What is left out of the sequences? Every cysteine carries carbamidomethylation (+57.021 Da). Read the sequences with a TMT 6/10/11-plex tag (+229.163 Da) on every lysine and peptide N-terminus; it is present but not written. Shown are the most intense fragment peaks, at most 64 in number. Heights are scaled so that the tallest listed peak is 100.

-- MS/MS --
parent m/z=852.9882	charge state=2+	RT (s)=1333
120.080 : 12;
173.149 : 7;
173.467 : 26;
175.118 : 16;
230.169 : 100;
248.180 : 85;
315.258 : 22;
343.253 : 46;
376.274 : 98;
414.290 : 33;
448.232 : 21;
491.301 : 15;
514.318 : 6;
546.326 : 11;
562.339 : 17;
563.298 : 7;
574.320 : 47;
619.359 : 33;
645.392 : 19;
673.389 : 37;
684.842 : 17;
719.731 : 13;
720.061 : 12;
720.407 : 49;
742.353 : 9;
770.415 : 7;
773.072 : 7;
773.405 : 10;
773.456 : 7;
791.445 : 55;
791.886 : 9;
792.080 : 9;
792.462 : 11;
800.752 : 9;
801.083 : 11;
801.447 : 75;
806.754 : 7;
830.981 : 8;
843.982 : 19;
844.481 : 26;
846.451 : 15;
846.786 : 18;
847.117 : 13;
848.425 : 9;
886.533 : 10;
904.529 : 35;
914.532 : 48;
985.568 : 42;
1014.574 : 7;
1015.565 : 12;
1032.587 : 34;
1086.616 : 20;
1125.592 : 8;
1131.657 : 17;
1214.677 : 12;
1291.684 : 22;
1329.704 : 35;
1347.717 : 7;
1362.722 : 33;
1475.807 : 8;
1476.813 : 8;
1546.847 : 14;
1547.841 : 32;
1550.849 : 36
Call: LACVQLATGADK
Confidence in the match: 0.99
Could also be: none
Mods: only the fixed ones
Share of listed intensity explained: 68%
Bond coverage: 11 of 11
Neutral mass: 1703.962 Da
Residues the ladder does not order: none
Annotated peaks: 230.169 (whole tag); 376.274 (y(1)); 801.447 (b(5)); 791.445 (y(6)); 720.407 (y(5)); 914.532 (b(6)); 574.320 (b(3)); 343.253 (b(1)); 985.568 (b(7)); 673.389 (b(4)); 1329.704 (b(11)); 904.529 (y(7)); 1032.587 (y(8)); 1362.722 (y(11)); 414.290 (b(2)); 619.359 (y(4)); 844.481 (prec-17^2+); 315.258 (a(1)); 1291.684 (y(10)); 1086.616 (b(8)); 843.982 (prec-18^2+); 645.392 (a(4)); 1131.657 (y(9)); 562.339 (y(3)); 491.301 (y(2)); 1214.677 (b(10)); 1015.565 (y(8)-17); 546.326 (a(3)); 886.533 (a(6)); 1014.574 (y(8)-18); 773.456 (a(5))

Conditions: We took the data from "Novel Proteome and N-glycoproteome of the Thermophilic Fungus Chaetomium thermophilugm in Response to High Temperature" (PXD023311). Organism: Thermochaetoides thermophila. Sample details: strain: CGMCC 3.17990; material: mycelium; medium: CCM medium; time: 3 days growth; temperature: 30, 50 and 55 °C mixed in one TMT set; fraction: 13. The protease used was trypsin. The instrument in this experiment was Q Exactive Plus; ions were fragmented by HCD.